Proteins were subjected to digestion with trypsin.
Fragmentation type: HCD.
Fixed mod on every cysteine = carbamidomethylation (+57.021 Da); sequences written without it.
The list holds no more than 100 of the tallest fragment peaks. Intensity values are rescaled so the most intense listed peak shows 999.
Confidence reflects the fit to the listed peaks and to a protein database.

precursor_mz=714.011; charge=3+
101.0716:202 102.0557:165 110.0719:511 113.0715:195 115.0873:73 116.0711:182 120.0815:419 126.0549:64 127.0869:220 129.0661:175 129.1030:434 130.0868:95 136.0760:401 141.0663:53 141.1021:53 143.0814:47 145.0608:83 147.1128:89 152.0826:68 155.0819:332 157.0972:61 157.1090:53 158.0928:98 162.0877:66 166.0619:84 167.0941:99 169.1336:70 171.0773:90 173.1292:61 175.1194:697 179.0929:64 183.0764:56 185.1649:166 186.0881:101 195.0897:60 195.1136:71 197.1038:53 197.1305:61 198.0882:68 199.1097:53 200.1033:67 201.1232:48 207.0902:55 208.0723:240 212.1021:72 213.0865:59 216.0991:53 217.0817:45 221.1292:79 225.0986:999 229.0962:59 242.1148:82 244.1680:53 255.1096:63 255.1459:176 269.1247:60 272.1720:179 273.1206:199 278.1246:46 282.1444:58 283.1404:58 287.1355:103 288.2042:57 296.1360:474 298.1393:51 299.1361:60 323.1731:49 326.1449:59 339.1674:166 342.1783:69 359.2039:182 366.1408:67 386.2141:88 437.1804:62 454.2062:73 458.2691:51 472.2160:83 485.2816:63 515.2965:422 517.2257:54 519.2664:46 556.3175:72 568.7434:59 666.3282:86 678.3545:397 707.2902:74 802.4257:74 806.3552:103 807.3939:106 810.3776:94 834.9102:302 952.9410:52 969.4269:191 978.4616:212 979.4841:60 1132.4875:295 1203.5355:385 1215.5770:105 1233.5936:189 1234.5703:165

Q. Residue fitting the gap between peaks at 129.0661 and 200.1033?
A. For a gap of 71.0372, the match is alanine (A), with residue mass 71.0371.

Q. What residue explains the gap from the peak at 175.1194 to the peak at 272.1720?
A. Peak-to-peak difference 97.0526; matches proline (P), residue mass 97.0528.

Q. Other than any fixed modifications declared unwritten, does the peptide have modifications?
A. Modifications to report: none.

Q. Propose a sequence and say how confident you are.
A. AGASGQPPSGPPGTGNEYGVSPR
ID confidence: 99%

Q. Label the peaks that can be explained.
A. 101.07 is a2+ | 102.06 is immonium E | 129.07 is b2+ | 136.08 is immonium Y | 157.11 is y1-H2O+ | 158.09 is y1-NH3+ | 175.12 is y1+ | 198.09 is internal GAS-H2O | 200.10 is b3+ | 216.10 is internal GAS | 221.13 is y4-NH3++ | 242.11 is internal PSG | 255.11 is internal SGQ-H2O | 255.15 is y2-NH3+ | 269.12 is b4-H2O+ | 272.17 is y2+ | 273.12 is internal SGQ | 282.14 is internal PPS | 283.14 is internal GQP | 287.14 is b4+ | 323.17 is internal QPP | 326.14 is b5-H2O+ | 339.17 is internal PPSG | 342.18 is y3-NH3+ | 359.20 is y3+ | 454.21 is b6-H2O+ | 458.27 is y4+ | 472.22 is b6+ | 515.30 is y5+ | 666.33 is b8+ | 678.35 is y6+ | 807.39 is y7+ | 810.38 is b10+ | 834.91 is y17++ | 978.46 is y9+ | 1215.58 is y12-H2O+ | 1233.59 is y12+

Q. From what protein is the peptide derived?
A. Junctional cadherin 5-associated protein (JCAD, Q9P266), residues 380 to 402.

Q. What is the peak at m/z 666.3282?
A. That peak, m/z 666.3282, is b8+: the first 8 residues (AGASGQPP), charge 1+.

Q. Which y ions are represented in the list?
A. y1, y2, y3, y4, y5, y6, y7, y9, y12 and y17.

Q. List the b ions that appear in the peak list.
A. b2, b3, b4, b6, b8 and b10.